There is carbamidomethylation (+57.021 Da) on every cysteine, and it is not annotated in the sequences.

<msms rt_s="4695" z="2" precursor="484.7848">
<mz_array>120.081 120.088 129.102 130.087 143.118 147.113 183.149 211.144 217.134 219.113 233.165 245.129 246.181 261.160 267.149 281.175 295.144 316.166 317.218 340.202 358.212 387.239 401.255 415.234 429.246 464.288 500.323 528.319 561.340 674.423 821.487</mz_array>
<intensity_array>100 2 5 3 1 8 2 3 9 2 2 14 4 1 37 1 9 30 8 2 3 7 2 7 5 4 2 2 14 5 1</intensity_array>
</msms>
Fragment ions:
147.113,y1 +K
246.181,y2 +V
317.218,y3 +A
464.288,y4 +F
561.340,y5 +P
281.175,y5^2
674.423,y6 +L
821.487,y7 +F
295.144,b2 +FF
129.102,y1-H2O
130.087,y1-NH3
267.149,a2
183.149,internal LP-CO
211.144,internal LP
217.134,internal PF-CO
219.113,internal FA
233.165,internal FL-CO
245.129,internal PF
261.160,internal FL
316.166,internal PFA
358.212,internal FLP
415.234,internal PFAV
120.081,immonium F
Best candidate: FFLPFAVK
Match probability: 99%
Alternative assignments: none
Modifications: none; Molecular formula: C52H73N9O9; Calculated monoisotopic mass: 967.5531 Da; Precursor mass error: +2.0 ppm; Bonds covered: 7 of 7; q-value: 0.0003; Protein match: Lipoprotein (TDE_0754, Q73PP3); Observed mass: 967.555 Da

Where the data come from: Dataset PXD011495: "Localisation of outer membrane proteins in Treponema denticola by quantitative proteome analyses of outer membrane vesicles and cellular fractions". The origin of the sample is Treponema denticola ATCC 35405. Conditions of this sample: strain: ATCC 35405. The sample was digested using trypsin. Run on Q Exactive, fragmented with HCD.